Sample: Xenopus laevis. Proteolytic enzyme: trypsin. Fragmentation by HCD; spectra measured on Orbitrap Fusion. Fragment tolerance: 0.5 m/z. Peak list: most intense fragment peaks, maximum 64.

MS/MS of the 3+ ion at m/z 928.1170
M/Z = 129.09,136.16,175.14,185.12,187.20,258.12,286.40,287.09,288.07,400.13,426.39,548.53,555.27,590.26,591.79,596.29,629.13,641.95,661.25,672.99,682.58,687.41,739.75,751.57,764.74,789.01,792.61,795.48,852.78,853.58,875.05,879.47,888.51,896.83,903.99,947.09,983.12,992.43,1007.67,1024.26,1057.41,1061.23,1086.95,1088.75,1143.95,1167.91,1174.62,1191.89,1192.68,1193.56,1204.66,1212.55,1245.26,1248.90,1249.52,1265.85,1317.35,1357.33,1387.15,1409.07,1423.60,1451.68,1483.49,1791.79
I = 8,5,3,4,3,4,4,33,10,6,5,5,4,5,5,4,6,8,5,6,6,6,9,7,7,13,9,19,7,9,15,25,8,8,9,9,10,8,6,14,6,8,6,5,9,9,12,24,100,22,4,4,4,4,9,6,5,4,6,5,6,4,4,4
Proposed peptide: [Acetyl]-MLLPSSGPHGPSEEETVLSMAETGRK
Conf.: very likely
Other possibilities: none in contention
Molecular formula: C117H192N32O42S2
Explained intensity: 48%
Cleavages seen: 9 of 25
Residues the ladder does not order: M1-L2, S5-E15, T16-V17, E22-K26
Matched peaks:
ion	m/z
y1-18	129.09
b2	287.09
b3	400.13
y5	590.26
y7	792.61
y23^3 or b15^2	795.48
y8	879.47
y9	992.43
b20^2	1061.23
y22^2	1143.95
y11-18	1174.62
y23^2	1191.89
y11	1192.68
y11 13C	1193.56
y24^2	1248.90